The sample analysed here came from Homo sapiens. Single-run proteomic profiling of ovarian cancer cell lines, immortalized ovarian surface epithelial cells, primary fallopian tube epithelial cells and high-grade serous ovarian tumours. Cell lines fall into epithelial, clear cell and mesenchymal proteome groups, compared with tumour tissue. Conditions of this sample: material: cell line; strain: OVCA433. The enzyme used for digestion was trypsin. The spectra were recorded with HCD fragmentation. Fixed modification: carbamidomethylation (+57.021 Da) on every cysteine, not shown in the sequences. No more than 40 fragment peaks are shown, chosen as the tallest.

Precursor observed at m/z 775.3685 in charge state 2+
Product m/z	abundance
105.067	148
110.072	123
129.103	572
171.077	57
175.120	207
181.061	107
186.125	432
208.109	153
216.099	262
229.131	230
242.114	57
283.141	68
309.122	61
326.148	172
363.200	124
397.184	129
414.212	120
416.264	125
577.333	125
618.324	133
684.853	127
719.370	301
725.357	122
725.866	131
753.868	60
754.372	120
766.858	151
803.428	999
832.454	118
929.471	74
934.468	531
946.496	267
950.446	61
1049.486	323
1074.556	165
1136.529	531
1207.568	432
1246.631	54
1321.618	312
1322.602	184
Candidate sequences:
- (carb)-GKNASDMPETITSR, 0.99
Modified residues: carbamylation on the N-terminus; Elemental formula: C61H104N20O25S; Theoretical neutral mass: 1548.7202 Da; Precursor error: +1.4 ppm; Bonds covered: 9 of 13; Protein's organism: Homo sapiens; Order not shown by the fragments: S5-D6, P8-E9, T10-I11, T12-S13
Assignments:
- y1, 175.120
- b2, 229.131
- b3-NH3, 326.148
- y3, 363.200
- b4-NH3, 397.184
- b4, 414.212
- y5, 577.333
- y13^2, 725.357
- y13^2 isotope, 725.866
- prec-NH3^2, 766.858
- y7, 803.428
- y8, 934.468
- y10, 1136.529
- y11, 1207.568
- y12, 1321.618